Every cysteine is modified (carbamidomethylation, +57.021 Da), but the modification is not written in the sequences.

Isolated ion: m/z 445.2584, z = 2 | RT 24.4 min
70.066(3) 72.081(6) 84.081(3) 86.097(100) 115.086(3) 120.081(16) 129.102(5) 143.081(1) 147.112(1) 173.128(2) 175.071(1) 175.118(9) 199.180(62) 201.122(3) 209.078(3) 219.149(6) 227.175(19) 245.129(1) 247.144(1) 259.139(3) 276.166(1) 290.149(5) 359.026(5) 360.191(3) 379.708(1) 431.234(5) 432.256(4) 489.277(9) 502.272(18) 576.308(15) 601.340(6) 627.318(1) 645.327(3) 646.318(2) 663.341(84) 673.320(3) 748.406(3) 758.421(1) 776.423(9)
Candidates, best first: {"LLSSGGVTR": 0.99}
Modifications: none
Molecular formula: C37H68N12O13
Calculated monoisotopic mass: 888.5029 Da
Intensity explained: 78%
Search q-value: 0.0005
Fragment annotation: 72.081 immonium V, 86.097 immonium L/I, 173.128 LS-CO internal, 175.071 SS internal, 175.118 y1, 199.180 a2, 201.122 LS internal, 227.175 b2, 259.139 y2-NH3, 276.166 y2, 379.708 y8-H2O^2, 432.256 y4, 489.277 y5, 576.308 y6, 645.327 y7-H2O, 646.318 y7-NH3, 663.341 y7, 758.421 y8-H2O, 776.423 y8

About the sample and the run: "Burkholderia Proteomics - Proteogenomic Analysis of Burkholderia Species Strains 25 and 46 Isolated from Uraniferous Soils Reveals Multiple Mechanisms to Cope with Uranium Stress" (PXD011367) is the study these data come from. Sample species: Burkholderia sp. H5.7(2011). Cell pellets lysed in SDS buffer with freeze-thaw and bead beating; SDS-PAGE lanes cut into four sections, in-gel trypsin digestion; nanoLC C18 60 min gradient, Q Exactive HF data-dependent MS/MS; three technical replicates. Conditions of this sample: strain: SRS-46; genome: SAMN08567954; material: cells; treatment: untreated (no uranium); dose: 0 µM uranium; time: 1 day; medium: 4 M medium with 0.04% yeast extract. Proteolysis: trypsin.